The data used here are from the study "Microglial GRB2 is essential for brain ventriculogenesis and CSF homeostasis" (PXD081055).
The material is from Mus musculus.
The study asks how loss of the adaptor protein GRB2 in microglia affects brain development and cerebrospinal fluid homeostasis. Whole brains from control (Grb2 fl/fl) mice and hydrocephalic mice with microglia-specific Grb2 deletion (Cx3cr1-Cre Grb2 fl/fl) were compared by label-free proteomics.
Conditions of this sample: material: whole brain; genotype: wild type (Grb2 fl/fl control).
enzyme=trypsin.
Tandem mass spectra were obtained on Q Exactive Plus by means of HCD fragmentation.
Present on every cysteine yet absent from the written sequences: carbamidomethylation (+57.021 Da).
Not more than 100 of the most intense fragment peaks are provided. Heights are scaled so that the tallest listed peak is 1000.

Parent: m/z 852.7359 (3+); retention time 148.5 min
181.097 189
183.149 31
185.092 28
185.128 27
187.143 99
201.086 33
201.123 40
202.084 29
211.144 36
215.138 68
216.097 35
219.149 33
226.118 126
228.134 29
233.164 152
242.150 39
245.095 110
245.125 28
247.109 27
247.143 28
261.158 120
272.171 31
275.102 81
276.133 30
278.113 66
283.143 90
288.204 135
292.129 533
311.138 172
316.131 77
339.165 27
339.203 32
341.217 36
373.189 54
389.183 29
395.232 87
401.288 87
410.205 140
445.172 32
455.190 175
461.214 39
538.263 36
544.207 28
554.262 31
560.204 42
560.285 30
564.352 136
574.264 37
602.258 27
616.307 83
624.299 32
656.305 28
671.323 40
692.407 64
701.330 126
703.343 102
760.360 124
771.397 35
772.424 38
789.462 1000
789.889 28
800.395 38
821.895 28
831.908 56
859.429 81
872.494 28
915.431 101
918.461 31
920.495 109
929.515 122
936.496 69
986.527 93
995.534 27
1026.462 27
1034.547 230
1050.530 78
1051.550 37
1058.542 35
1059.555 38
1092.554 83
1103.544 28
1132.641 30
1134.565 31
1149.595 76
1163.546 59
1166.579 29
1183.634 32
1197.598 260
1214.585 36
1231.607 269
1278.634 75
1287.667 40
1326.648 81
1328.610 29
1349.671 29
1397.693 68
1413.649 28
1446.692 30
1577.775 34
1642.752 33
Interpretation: YQYFVVDPM[Oxidation]AEYNMPQYILR
Match confidence: confident
Mods: oxidation on M9; Calculated monoisotopic mass: 2555.1865 Da; Mass error: -0.2 ppm; Backbone bonds with an ion: 16 of 19; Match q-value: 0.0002; Precursor neutral mass: 2555.186 Da; Residues whose order the peaks leave open: Y1-Q2, P8-M9, L19-R20
Identified fragments: 201.086 [internal-AE], 219.149 [internal-FV-CO], 226.118 [internal-PQ], 245.095 [internal-PM[Oxidation]], 247.143 [internal-FV], 275.102 [b2-NH3], 278.113 [internal-YN], 283.143 [internal-YF-CO], 288.204 [y2], 292.129 [b2], 311.138 [internal-YF], 316.131 [internal-PM[Oxidation]A], 389.183 [internal-PQY], 395.232 [y6^2], 401.288 [y3], 410.205 [internal-YFV], 445.172 [internal-PM[Oxidation]AE], 455.190 [b3], 538.263 [internal-QYFV], 564.352 [y4], 574.264 [a4], 602.258 [b4], 692.407 [y5], 701.330 [b5], 772.424 [y6-NH3], 789.462 [y6], 800.395 [b6], 915.431 [b7], 920.495 [y7], 1034.547 [y8], 1197.598 [y9], 1326.648 [y10], 1397.693 [y11], 1577.775 [y13-CH4SO]